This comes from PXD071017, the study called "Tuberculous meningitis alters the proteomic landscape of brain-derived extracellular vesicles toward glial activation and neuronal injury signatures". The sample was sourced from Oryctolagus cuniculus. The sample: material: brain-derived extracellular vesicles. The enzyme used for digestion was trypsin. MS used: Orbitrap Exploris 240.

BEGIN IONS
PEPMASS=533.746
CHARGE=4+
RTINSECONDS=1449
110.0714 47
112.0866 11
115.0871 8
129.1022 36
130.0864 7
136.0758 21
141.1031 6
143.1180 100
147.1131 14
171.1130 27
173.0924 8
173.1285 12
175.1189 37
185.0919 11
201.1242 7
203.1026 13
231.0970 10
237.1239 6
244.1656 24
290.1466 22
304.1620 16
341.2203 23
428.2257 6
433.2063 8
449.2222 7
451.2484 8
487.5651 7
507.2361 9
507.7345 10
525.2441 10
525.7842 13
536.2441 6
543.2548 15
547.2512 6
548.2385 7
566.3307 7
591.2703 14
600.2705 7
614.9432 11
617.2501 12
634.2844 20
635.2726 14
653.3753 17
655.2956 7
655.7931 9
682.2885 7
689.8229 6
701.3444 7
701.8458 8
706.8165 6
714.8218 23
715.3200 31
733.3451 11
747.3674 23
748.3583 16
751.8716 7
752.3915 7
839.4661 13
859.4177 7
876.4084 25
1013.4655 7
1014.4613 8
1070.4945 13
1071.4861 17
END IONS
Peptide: RVGDDEDRESSLRPDDDR
Posterior probability: 90%
Modifications: none
Calculated monoisotopic mass: 2130.9526 Da
Explained intensity: 15%
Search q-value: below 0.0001
From protein: Eukaryotic translation initiation factor 3 subunit A (EIF3A, G1SMZ5)
Protein positions: 939-956
Order not shown by the fragments: R1-D4, R8-R13, P14-D16
Ion assignments:
mz,ion
112.0866,imm. R-NH3
175.1189,y1
290.1466,y2
428.2257,b4
449.2222,y11+++
487.5651,y12+++
525.2441,b5-H2O
543.2548,b5
614.9432,b16+++
617.2501,y5
Another precursor seems to contribute: AVTEQGHELSNEER [z=3] - b2 171.1130, y2 304.1620, y3 433.2063, y4 547.2512, y5 634.2844, y6 747.3674, y7 876.4084, y8 1013.4655, y9 1070.4945